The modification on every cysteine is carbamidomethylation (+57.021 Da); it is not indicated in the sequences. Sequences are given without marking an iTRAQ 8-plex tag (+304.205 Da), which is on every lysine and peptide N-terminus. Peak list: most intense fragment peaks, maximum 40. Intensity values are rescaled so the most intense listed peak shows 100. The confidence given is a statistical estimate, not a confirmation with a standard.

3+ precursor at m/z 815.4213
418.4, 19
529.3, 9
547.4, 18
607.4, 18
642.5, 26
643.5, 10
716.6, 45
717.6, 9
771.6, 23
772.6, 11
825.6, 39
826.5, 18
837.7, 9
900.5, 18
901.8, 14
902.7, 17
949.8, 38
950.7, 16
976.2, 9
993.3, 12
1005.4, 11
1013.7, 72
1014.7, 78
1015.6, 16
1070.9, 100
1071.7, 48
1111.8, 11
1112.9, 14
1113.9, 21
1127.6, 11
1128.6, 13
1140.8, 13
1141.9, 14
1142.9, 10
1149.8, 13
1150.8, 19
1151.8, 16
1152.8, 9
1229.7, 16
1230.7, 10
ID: LEYDAYRTDLEELSLGPR - firm, 99%
Modifications: only the fixed ones
Elemental formula: C101[13C]7H170N27[15N]O36
Theoretical neutral mass: 2443.2538 Da
Explained intensity: 45%
From protein: Arfaptin-2 (Arfip2, Q6AY65)
Precursor neutral mass: 2443.242 Da
What each peak is:
418.4, 19 = b1+
529.3, 9 = y5+
547.4, 18 = b2+
607.4, 18 = none
642.5, 26 = y6+
643.5, 10 = y6+ isotope
716.6, 45 = b9++
717.6, 9 = none
771.6, 23 = y7+
772.6, 11 = y7+ isotope
825.6, 39 = b4+
826.5, 18 = b4+ isotope
837.7, 9 = b11++
900.5, 18 = y8+
901.8, 14 = none
902.7, 17 = none
949.8, 38 = y16++
950.7, 16 = none
976.2, 9 = none
993.3, 12 = b14-H2O++
1005.4, 11 = none
1013.7, 72 = y9+
1014.7, 78 = none
1015.6, 16 = none
1070.9, 100 = none
1071.7, 48 = none
1111.8, 11 = none
1112.9, 14 = none
1113.9, 21 = none
1127.6, 11 = none
1128.6, 13 = y10+
1140.8, 13 = none
1141.9, 14 = none
1142.9, 10 = none
1149.8, 13 = none
1150.8, 19 = none
1151.8, 16 = none
1152.8, 9 = none
1229.7, 16 = y11+
1230.7, 10 = y11+ isotope

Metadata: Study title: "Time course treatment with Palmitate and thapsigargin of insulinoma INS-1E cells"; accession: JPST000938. This one is from Rattus rattus. The sample: material: INS-1E insulinoma cells; strain: INS-1E. enzyme=trypsin. The fragmentation method was CID, and the measurements were made on LTQ Orbitrap Velos. MS2 resolution: low (0.5 m/z tolerance).